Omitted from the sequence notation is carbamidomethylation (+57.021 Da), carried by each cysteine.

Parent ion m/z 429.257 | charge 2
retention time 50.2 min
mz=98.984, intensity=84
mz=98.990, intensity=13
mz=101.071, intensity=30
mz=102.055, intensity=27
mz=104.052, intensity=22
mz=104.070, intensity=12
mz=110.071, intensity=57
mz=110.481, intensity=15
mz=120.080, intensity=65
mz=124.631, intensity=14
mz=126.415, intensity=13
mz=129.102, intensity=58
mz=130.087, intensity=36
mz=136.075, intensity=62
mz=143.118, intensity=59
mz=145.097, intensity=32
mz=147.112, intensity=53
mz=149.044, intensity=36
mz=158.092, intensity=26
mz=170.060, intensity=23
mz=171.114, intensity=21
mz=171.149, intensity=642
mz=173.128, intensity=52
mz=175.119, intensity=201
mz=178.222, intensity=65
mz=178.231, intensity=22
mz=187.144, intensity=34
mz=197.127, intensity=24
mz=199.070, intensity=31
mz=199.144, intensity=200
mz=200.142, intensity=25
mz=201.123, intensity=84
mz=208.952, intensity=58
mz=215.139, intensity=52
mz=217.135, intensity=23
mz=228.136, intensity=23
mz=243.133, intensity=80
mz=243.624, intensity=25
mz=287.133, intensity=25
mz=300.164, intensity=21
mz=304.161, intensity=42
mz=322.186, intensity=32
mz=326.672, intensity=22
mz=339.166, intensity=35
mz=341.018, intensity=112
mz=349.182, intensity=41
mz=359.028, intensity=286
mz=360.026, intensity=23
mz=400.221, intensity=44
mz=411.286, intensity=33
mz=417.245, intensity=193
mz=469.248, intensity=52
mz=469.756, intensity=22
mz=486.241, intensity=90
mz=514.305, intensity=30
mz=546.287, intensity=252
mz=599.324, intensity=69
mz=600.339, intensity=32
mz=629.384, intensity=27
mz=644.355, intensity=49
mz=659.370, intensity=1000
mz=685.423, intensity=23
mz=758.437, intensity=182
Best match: VVLELER (99%)
Molecular formula: C38H68N10O12
Calculated monoisotopic mass: 856.5018 Da
Share of listed intensity explained: 58%
Bonds covered: 6 of 6
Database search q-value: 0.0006
Source protein: N-acylethanolamine-hydrolyzing acid amidase (NAAA, Q02083)
Residues: 83-89
Order not shown by the fragments: none
Identified fragments: 102.055 [imm(E)], 158.092 [y1-NH3], 171.149 [a2], 175.119 [y1], 199.144 [b2], 215.139 [internal LE-CO], 243.133 [internal LE], 287.133 [y2-NH3], 304.161 [y2], 400.221 [y3-NH3], 417.245 [y3], 546.287 [y4], 659.370 [y5], 758.437 [y6]

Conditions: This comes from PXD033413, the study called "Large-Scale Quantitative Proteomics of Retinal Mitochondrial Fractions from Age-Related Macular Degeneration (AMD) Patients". Derived from Homo sapiens. Experimental condition: material: retinal pigment epithelium, organelle-enriched fraction; clinical group: no AMD (Minnesota Grading System stage 1). Protease: trypsin. The experiment used Orbitrap Fusion Lumos as its mass spectrometer.